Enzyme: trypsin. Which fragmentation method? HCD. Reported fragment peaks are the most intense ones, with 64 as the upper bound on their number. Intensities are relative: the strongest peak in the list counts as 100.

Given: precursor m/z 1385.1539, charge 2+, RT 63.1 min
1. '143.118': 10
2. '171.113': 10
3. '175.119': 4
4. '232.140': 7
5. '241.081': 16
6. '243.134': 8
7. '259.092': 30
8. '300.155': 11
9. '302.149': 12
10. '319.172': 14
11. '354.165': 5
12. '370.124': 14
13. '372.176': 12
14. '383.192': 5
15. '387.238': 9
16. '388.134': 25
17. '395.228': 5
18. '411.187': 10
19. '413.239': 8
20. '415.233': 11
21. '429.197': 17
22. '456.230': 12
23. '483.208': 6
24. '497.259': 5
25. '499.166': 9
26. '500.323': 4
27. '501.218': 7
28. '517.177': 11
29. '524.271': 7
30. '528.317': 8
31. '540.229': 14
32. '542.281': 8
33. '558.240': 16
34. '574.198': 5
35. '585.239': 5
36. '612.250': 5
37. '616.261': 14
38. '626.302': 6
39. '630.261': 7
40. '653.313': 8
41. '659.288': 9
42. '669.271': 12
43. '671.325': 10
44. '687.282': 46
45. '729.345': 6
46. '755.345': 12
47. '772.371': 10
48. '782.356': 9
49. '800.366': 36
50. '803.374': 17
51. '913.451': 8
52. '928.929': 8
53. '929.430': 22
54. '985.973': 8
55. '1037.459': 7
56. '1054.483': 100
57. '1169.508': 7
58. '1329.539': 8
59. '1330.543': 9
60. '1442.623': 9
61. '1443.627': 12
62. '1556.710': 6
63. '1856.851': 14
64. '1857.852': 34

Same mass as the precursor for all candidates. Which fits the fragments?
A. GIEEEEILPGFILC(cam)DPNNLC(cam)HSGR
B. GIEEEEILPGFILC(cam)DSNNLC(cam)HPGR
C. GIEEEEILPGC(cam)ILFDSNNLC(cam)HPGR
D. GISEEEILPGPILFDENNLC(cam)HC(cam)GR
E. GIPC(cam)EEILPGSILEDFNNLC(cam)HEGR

A, namely GIEEEEILPGFILC(cam)DPNNLC(cam)HSGR. b and y ions matched to peaks: 19 for A, 15 for B, 13 for C, 3 for D and 6 for E.

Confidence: 99%
Marked peaks:
y9	1054.483
b6	687.282
b7	800.366
EE internal	259.092
EEE internal	388.134
b4	429.197
EE-H2O internal	241.081
b5	558.240
b5-H2O	540.229
y16	1856.851
EEE-H2O internal	370.124
y5	616.261
y3	319.172
b6-H2O	669.271
y4	456.230
IEE internal	372.176
y12 13C	1443.627
y3-NH3	302.149
EEEE internal	517.177
b3	300.155
LPGF internal	415.233
a7	772.371
b4-H2O	411.187
b2	171.113
a2	143.118
b7-H2O	782.356
y12	1442.623
a6	659.288
y11 13C	1330.543
PGFIL internal	528.317
y16²⁺	928.929
y11	1329.539
IE internal	243.134
b8	913.451
y9-NH3	1037.459
IEEE internal	501.218
y10	1169.508
y2	232.140
y6	729.345
IEE-H2O internal	354.165
y1	175.119